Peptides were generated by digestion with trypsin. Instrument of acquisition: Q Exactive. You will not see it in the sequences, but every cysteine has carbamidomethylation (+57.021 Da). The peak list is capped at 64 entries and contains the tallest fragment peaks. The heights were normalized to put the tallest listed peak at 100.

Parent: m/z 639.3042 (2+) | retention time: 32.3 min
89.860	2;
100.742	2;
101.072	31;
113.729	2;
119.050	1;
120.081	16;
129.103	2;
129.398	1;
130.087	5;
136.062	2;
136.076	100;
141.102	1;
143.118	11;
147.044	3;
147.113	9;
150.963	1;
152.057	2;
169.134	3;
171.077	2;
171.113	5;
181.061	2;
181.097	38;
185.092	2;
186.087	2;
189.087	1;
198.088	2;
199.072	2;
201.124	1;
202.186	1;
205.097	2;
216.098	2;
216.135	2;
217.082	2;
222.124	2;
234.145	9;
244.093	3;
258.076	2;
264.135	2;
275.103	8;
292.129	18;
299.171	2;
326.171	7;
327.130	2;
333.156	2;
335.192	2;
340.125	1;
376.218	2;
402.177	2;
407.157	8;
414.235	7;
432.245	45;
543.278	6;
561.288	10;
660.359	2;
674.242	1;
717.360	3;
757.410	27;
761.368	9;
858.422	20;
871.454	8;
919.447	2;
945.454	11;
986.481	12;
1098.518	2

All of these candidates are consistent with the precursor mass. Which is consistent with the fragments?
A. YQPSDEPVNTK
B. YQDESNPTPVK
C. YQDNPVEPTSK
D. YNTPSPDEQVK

Answer: C
The counts of b and y ions that match are 3 for A, 5 for B, 11 for C and 1 for D.

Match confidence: 99%
Interpreted peaks:
y1: 147.113
y2: 234.145
y3: 335.192
y4: 432.245
y5: 561.288
y6: 660.359
y7: 757.410
y8: 871.454
y9: 986.481
b2: 292.129
b3: 407.157
y1-H2O: 129.103
y1-NH3: 130.087
y2-H2O: 216.135
y4-H2O: 414.235
y5-H2O: 543.278
b2-NH3: 275.103
a2: 264.135
internal-TS-H2O: 171.077
internal-TS: 189.087
internal-QD-CO: 216.098
internal-QD: 244.093
internal-PVE: 326.171
internal-DNP: 327.130
imm Q: 101.072
imm Y: 136.076